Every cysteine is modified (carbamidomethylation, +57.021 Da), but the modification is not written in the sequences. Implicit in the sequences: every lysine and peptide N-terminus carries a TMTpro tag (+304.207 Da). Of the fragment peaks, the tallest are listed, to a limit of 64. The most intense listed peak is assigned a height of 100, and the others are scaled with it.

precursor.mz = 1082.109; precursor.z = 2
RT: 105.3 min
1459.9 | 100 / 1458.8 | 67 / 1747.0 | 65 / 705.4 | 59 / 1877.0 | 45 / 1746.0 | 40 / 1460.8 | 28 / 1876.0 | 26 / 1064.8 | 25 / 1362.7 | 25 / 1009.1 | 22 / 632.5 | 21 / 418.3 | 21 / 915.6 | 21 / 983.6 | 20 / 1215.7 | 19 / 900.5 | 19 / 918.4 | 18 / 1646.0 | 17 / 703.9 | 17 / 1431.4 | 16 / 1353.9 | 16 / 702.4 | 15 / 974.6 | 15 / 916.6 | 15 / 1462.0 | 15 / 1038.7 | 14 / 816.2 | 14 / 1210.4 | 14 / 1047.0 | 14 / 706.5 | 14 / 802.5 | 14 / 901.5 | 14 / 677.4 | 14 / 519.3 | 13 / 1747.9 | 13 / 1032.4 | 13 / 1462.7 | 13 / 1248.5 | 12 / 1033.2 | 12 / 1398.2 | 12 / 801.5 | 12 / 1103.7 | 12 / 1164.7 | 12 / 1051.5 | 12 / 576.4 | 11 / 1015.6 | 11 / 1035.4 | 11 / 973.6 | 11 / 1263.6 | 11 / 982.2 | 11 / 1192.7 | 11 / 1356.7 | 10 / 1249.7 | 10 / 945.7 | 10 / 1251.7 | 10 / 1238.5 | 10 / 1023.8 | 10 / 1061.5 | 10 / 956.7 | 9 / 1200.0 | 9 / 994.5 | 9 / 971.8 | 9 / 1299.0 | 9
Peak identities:
ion	m/z
y5	702.4
y6	801.5
y7	900.5
y12	1458.8
y15	1746.0
b1	418.3
b2	519.3
b3	576.4
b4	705.4
b5	802.5
b6	915.6
b8	1192.7
b9	1263.6
b10	1362.7
b14	1876.0
a4	677.4
b4 isotope	706.5
b6 isotope	916.6
Suggested sequence: ITGEPLYNAVVWLDLR
Reliability: moderate, 65%
Next best: LTGEPLYNAVVWLDLR (very weak, 35%)
These differ only by I and L, which have the same mass.
Neutral mass: 2162.203 Da

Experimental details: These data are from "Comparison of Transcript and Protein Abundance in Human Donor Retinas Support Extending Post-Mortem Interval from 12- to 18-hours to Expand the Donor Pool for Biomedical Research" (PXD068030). The sample material stems from Homo sapiens. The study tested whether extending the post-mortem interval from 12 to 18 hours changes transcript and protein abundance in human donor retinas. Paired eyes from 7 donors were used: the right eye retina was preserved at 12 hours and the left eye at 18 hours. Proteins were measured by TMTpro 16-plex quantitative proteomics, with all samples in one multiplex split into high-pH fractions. The sample: material: retina (macular punch inferior to fovea); mixed in multiplex: post-mortem interval 12 h and 18 h, 7 donors; fraction: high pH fraction 32% acetonitrile. Protease for the digest: trypsin. Run on Orbitrap Eclipse, fragmented with CID. The fragment scans are low resolution (about ±0.5 m/z).